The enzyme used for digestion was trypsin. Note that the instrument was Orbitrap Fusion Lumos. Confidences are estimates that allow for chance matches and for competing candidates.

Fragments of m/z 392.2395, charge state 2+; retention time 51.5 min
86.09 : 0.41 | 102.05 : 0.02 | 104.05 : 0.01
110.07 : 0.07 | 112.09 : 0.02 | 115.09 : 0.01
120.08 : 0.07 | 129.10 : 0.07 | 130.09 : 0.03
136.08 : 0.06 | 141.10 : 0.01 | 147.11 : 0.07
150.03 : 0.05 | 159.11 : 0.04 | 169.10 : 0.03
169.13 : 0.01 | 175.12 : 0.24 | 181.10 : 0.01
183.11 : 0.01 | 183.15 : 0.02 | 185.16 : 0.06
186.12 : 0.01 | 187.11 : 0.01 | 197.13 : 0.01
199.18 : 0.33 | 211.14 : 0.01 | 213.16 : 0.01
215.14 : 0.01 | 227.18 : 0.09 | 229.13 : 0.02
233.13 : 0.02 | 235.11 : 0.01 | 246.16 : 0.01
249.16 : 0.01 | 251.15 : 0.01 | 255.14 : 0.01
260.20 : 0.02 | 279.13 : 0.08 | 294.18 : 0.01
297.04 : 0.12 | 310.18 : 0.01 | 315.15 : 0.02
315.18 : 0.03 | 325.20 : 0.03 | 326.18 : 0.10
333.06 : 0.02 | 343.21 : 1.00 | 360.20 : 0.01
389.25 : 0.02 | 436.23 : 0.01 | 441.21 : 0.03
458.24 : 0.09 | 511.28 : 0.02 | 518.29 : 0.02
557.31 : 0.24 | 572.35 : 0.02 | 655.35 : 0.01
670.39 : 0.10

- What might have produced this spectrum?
  LLVDPAR [almost certain]

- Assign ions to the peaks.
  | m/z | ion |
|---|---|
| 343.21 | y3 |
| 199.18 | a2 |
| 557.31 | y5 |
| 175.12 | y1 |
| 670.39 | y6 |
| 326.18 | y3-NH3 |
| 458.24 | y4 |
| 227.18 | b2 |
| 185.16 | internal LV-CO |
| 325.20 | y3-H2O |
| 169.10 | internal PA |
| 441.21 | y4-NH3 |
| 229.13 | y2-NH3 |
| 112.09 | Imm-R-NH3 |
| 213.16 | internal LV |
| 141.10 | internal PA-CO |
| 246.16 | y2 |